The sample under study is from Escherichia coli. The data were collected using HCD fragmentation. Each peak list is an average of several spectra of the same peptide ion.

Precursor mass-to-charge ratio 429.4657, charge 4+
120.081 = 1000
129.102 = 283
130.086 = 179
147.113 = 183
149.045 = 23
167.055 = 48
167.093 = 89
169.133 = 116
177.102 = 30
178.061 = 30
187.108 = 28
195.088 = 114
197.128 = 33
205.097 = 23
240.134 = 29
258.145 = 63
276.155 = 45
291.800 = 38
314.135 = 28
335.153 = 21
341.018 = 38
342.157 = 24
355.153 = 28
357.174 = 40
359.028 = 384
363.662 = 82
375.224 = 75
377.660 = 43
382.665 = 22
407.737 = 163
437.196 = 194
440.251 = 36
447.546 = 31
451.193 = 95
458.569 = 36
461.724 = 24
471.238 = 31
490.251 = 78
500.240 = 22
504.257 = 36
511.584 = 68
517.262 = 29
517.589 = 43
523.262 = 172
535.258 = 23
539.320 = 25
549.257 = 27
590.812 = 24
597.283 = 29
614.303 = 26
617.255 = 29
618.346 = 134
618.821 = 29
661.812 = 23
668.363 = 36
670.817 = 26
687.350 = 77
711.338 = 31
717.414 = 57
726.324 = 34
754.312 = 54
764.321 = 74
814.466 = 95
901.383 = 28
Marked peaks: 147.113 y1 +K; 276.155 y2 +E; 375.224 y3 +V; 490.251 y4 +D; 618.346 y5 +K; 717.414 y6 +V; 814.466 y7 +P; 407.737 y7(2+); 687.350 y12(2+); 458.569 y12(3+); 504.257 y13(3+) +H; 523.262 y14(3+) +G; 205.097 b2 +FG; 342.157 b3 +H; 764.321 b7; 382.665 b7(2+); 901.383 b8 +H; 451.193 b8(2+); 549.257 b10(2+) +PV; 670.817 b12(2+) +KD; 447.546 b12(3+); 129.102 y1-H2O; 130.086 y1-NH3; 258.145 y2-H2O; 661.812 b12-H2O(2+); 711.338 b13-H2O(2+); 177.102 a2; 167.093 internal GH-CO; 169.133 internal PV-CO; 195.088 internal GH; 197.128 internal PV; 440.251 internal PVKD; 539.320 internal PVKDV; 668.363 internal PVKDVE; 120.081 imm F
Suggested sequence: FGHH(+57.02)GGNHPVKDVEK
Assignment confidence: 65%
Next best: FGHHGGNH(+57.02)PVKDVEK, 20%; (+57.02)-FGHHGGNHPVKDVEK, 10%